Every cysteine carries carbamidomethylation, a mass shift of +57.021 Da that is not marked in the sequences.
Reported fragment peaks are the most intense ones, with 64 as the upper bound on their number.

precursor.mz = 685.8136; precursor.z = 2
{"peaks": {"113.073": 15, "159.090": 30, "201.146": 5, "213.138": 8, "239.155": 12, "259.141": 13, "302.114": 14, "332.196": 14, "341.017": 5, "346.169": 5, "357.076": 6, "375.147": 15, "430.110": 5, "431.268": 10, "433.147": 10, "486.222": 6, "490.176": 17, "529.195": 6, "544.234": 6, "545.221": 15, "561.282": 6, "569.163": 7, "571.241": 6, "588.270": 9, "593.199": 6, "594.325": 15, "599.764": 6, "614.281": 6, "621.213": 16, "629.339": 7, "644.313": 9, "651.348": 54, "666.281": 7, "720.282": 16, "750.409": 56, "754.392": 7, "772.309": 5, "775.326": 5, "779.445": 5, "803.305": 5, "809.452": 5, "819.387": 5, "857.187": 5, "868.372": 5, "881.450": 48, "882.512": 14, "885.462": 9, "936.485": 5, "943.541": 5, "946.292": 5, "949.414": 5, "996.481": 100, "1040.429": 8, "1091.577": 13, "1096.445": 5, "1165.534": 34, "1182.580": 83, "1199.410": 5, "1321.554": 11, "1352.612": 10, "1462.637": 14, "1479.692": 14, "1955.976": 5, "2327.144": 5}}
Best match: GMWDMVGYVGQK [0.99]
Modifications: none | Organism: Gossypium hirsutum
Annotation: 159.09 [imm(W)], 302.11 [WD internal], 332.20 [y3], 375.15 [b3], 431.27 [y4], 490.18 [b4], 594.33 [y5], 621.21 [b5], 651.35 [y6], 720.28 [b6], 750.41 [y7], 881.45 [y8], 996.48 [y9], 1096.45 [b10], 1165.53 [y10-NH3], 1182.58 [y10]

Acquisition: This one is from Gossypium hirsutum. Sample conditions: material: cottonseed meal protein isolate; treatment: gossypol removal (phosphoric acid in ethanol). Digestion was done with trypsin. Instrument for these spectra: TripleTOF 6600.